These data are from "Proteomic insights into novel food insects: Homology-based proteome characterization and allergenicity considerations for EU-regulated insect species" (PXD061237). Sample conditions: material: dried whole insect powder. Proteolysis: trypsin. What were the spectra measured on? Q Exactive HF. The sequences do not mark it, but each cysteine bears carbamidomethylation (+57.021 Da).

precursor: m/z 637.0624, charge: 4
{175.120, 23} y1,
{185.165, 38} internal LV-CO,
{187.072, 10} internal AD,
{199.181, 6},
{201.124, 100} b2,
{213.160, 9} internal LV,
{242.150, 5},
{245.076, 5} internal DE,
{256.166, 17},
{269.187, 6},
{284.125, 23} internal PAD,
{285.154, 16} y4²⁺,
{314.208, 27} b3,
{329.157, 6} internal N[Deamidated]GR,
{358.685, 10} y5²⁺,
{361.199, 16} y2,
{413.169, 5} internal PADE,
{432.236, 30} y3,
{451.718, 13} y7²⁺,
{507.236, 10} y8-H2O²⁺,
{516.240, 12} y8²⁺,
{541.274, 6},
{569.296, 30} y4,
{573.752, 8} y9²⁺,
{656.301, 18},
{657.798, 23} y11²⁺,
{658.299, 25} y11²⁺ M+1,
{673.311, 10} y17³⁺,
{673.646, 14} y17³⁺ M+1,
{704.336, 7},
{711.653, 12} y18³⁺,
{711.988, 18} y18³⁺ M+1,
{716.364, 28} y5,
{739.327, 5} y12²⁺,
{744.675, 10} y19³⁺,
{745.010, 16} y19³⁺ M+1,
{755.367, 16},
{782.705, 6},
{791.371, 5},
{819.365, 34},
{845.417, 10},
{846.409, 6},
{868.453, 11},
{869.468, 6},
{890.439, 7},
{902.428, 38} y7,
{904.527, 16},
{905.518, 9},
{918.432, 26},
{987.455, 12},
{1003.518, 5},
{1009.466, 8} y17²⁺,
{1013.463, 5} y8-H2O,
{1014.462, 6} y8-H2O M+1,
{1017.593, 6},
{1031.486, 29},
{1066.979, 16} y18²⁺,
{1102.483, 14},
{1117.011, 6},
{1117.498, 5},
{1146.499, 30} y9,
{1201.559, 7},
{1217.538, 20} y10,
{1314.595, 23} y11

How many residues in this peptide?
Length: 22 residues.

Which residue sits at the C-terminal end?
The residue is arginine (R).

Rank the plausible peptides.
SLLVN[Deamidated]GRPTEYPADEGEFHAWR, 0.95

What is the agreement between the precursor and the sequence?
Error +6.7 ppm vs. calculated m/z 637.0581.